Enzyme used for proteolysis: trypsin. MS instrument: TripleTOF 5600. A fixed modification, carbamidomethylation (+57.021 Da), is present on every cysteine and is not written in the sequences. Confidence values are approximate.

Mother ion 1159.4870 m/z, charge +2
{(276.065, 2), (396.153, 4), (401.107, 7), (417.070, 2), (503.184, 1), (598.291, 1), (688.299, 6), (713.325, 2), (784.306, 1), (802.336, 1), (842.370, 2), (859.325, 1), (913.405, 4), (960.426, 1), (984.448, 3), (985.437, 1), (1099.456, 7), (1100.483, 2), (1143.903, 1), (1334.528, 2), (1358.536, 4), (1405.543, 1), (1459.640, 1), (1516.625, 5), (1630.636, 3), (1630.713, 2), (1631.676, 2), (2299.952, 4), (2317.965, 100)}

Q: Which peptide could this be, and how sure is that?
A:
* GEICDINGTCVDAAEDEFFR (secure, 99%)

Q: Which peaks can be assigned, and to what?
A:
| m/z | ion |
|---|---|
| 598.291 | y4 |
| 688.299 | b6 |
| 713.325 | y5 |
| 802.336 | b7 |
| 842.370 | y6 |
| 913.405 | y7 |
| 960.426 | b9 |
| 984.448 | y8 |
| 1099.456 | y9 |
| 1334.528 | b12 |
| 1459.640 | y12 |
| 1516.625 | y13 |
| 1630.713 | y14 |
| 2317.965 | parent |

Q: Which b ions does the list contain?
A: b6, b7, b9 and b12.

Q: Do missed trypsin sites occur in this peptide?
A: None.

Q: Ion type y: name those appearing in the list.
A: y4, y5, y6, y7, y8, y9, y12, y13 and y14.